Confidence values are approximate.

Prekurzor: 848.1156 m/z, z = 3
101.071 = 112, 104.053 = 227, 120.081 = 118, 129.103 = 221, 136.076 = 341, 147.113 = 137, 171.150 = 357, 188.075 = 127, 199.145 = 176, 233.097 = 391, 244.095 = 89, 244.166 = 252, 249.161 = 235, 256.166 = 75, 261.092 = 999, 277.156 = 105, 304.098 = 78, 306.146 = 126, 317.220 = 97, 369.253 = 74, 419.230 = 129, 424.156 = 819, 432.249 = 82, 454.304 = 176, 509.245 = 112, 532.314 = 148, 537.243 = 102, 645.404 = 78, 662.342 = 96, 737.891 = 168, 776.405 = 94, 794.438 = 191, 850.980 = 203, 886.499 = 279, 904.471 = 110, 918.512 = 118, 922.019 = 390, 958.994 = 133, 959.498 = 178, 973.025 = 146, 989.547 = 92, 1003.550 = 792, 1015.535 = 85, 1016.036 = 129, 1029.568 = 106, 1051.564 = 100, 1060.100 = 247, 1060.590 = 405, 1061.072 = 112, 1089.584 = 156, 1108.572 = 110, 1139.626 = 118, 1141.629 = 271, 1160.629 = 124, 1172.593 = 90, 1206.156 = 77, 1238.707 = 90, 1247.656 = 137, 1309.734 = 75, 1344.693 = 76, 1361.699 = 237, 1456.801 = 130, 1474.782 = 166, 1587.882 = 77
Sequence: MEYIYAALLLNSAGKEITEDAVK (99%)
Elemental formula: C114H184N26O37S | Calculated monoisotopic mass: 2541.3036 Da | Matched intensity: 68% | Bonds covered: 18 of 22 | Protein's organism: Methanococcus maripaludis | Measured neutral mass: 2541.325 Da
Identified fragments:
m/z 147.113: y1+
m/z 317.220: y3+
m/z 432.249: y4+
m/z 662.342: y6+
m/z 904.471: y8+
m/z 1089.584: y10+
m/z 1160.629: y11+
m/z 1247.656: y12+
m/z 1361.699: y13+
m/z 1474.782: y14+
m/z 737.891: y14++
m/z 1587.882: y15+
m/z 794.438: y15++
m/z 850.980: y16++
m/z 886.499: y17++
m/z 922.019: y18++
m/z 1003.550: y19++
m/z 1060.100: y20++
m/z 1141.629: y21++
m/z 1206.156: y22++
m/z 261.092: b2+
m/z 424.156: b3+
m/z 537.243: b4+
m/z 129.103: y1-H2O+
m/z 1015.535: y9-NH3+
m/z 233.097: a2+
m/z 509.245: a4+
m/z 249.161: YI-CO internal
m/z 256.166: AAL internal
m/z 277.156: YI internal
m/z 306.146: YAA internal
m/z 369.253: AALL internal
m/z 419.230: IYAA internal
m/z 454.304: LLLN internal
m/z 104.053: imm M
m/z 136.076: imm Y
Likely interfering peptide: DMGMTVAAGMAIQVTAK (2+), giving b3+ 304.098, y9+ 918.512, y10+ 989.547, y11+ 1060.590

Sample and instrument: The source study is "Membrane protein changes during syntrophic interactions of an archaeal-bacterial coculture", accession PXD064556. The study's record names Nitratidesulfovibrio vulgaris str. Hildenborough and Methanococcus maripaludis S2. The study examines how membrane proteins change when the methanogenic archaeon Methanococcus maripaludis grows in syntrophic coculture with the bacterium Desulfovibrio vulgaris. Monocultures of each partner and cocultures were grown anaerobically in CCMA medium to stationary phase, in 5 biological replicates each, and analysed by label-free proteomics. Recorded for this sample: material: whole cells; medium: CCMA medium, anaerobic, 37 °C; time: stationary phase. The protease here was trypsin. Spectra were recorded on Orbitrap Exploris 480 using HCD fragmentation.